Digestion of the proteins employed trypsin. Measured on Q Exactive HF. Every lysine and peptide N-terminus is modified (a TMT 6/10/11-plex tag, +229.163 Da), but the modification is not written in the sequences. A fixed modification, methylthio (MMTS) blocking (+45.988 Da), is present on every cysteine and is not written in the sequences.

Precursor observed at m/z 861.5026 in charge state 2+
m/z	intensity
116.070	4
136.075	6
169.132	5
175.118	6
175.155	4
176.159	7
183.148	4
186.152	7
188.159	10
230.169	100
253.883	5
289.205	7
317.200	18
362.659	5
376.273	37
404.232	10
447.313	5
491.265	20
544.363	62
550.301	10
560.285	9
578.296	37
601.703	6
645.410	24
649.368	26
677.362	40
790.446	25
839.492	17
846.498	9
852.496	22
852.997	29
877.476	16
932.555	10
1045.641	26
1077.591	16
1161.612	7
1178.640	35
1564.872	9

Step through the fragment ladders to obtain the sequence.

Neutral precursor mass: 1720.991 Da, from m/z 861.5026 at charge 2+.

From the C-terminus, the y series, with water plus one proton (19.018) as its origin:
y1 376.273: +357.255 = K(+229.16)
y2 447.313: +71.040 = A
y3 544.363: +97.050 = P
y4 645.410: +101.047 = T
y 932.555: +287.145 = a gap, perhaps M + R, or T + W
y 1045.641: +113.086 = L/I
From: last y ion; to: whole peptide (MH+); difference: 676.36 = an open gap

The b-ion series, read from the N-terminus, with a start of 1.007 (one proton):
b1 317.200: +316.193 = S with the terminal +229.16
b2 404.232: +87.032 = S
b3 491.265: +87.033 = S
b4 578.296: +87.031 = S
b5 677.362: +99.066 = V
b6 790.446: +113.084 = L/I
b7 877.476: +87.030 = S
b9 1077.591: +200.115 = a gap, perhaps L/I + S, or T + V
b10 1178.640: +101.049 = T
MH+ minus water minus the last b ion: 525.35 = an open gap

Putting the steps together: SSSSVLS(200.115 Da)TPAK. This is not a full sequence. Read L as L or I.

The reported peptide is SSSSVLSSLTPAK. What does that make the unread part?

SL accounts for the 200.115 gap (calc. 200.116).
Its calculated mass is 1720.998 Da, and the precursor gives 1720.991.

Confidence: 99%
Interpreted peaks:
376.273 → y1
447.313 → y2
544.363 → y3
645.410 → y4
932.555 → y7
1045.641 → y8
317.200 → b1
404.232 → b2
491.265 → b3
578.296 → b4
677.362 → b5
790.446 → b6
877.476 → b7
1077.591 → b9
1178.640 → b10
560.285 → b4-18
289.205 → a1
550.301 → a4
649.368 → a5
852.496 → precursor-18^2
230.169 → cleaved tag
852.997 → precursor-18^2 M+1